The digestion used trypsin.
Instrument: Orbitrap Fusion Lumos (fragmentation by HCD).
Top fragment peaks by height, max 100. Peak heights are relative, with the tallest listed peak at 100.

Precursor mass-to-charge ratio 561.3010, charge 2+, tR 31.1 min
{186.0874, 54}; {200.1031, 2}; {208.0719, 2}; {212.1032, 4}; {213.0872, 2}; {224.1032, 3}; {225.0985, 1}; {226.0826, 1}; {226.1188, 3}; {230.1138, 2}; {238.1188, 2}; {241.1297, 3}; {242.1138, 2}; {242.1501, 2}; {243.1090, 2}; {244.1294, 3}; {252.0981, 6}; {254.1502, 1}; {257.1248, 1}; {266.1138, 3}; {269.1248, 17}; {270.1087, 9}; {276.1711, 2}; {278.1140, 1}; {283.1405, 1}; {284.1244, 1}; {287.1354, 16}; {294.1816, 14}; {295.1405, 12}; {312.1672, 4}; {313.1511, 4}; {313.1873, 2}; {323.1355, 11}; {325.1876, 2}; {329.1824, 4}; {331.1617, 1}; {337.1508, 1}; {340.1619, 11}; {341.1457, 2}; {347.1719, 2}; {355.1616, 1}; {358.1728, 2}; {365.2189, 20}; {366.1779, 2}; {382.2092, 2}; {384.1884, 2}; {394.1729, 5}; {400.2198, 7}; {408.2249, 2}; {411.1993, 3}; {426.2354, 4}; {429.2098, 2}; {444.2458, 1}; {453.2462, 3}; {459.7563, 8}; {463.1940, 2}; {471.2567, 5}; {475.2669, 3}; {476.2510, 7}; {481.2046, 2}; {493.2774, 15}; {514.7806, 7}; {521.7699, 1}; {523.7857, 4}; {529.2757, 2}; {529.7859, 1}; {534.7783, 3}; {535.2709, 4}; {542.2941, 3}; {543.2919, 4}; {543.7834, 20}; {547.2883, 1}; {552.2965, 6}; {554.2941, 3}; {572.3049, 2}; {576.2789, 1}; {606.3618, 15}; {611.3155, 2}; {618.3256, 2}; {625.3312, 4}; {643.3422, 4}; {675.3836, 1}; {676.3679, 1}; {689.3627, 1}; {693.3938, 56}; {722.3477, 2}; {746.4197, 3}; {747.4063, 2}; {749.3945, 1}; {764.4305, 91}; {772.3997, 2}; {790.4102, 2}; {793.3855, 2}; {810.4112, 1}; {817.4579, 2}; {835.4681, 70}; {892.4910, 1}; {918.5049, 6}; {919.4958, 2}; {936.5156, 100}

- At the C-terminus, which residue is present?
  Residue: lysine (K).

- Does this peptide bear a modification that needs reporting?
  The answer is no.

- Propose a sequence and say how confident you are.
  GQTAASLQAFK
How sure: 0.99
Could also be: none found

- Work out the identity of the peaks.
  y9 (936.5156) | y7 (764.4305) | y8 (835.4681) | y6 (693.3938) | b2 (186.0874) | y3 (365.2189) | b3-H2O (269.1248) | b3 (287.1354) | y4 (493.2774) | y5 (606.3618) | y2 (294.1816) | b4-H2O (340.1619) | b3-NH3 (270.1087) | y9-H2O(2+) (459.7563) | y4-NH3 (476.2510) | int. ASLQ (400.2198) | prec-H2O(2+) (552.2965) | y9-H2O (918.5049) | int. SLQ (329.1824) | y10-H2O(2+) (523.7857) | int. QT-H2O (212.1032) | y4-H2O (475.2669) | b5-H2O (411.1993) | int. TAA-H2O (226.1188) | y7-H2O (746.4197) | int. TAA (244.1294) | int. LQ (242.1501) | b4 (358.1728) | int. QT (230.1138) | b4-NH3 (341.1457) | y9-NH3 (919.4958) | int. LQA (313.1873) | y2-H2O (276.1711) | int. QAF (347.1719) | b5 (429.2098) | y8-H2O (817.4579) | int. QA (200.1031) | y7-NH3 (747.4063) | b7-H2O (611.3155) | int. TAAS (331.1617) | b9-H2O (810.4112) | y6-H2O (675.3836) | y6-NH3 (676.3679)

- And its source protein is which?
  ATP synthase subunit d, mitochondrial (CTHT_0014470, G0S1Q8, Chaetomium thermophilum), residues 23 to 33.

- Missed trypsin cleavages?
  No.

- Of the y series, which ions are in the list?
  y2, y3, y4, y5, y6, y7, y8 and y9.

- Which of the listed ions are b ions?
  b2, b3, b4 and b5.